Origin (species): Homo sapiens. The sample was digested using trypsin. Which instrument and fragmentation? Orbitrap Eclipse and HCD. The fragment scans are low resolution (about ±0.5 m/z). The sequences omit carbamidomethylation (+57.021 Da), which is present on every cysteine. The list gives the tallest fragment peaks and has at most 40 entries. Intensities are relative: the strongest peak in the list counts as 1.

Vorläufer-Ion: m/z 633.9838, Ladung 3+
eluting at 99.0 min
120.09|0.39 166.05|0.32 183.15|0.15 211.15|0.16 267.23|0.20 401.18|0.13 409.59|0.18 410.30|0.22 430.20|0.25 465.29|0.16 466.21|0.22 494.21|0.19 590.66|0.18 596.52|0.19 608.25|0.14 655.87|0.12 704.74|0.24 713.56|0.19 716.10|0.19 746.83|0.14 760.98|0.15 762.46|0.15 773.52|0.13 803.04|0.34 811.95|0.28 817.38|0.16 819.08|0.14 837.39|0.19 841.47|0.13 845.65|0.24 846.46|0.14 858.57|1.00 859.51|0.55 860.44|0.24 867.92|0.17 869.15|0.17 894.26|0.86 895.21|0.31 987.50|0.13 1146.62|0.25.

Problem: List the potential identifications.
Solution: LPCVHFCQPQRPITF
Conf.: 0.99
Other candidates: none

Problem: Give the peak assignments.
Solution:
m/z 166.05: y1
m/z 267.23: y2
m/z 858.57: y7
m/z 430.20: y7^2
m/z 494.21: y8^2
m/z 1146.62: y9
m/z 716.10: y11^2
m/z 845.65: y13^2
m/z 894.26: y14^2
m/z 596.52: y14^3
m/z 211.15: b2
m/z 760.98: b12^2
m/z 817.38: b13^2
m/z 867.92: b14^2
m/z 841.47: y7-NH3
m/z 183.15: a2
m/z 120.09: Imm-F
m/z 859.51: y7 13C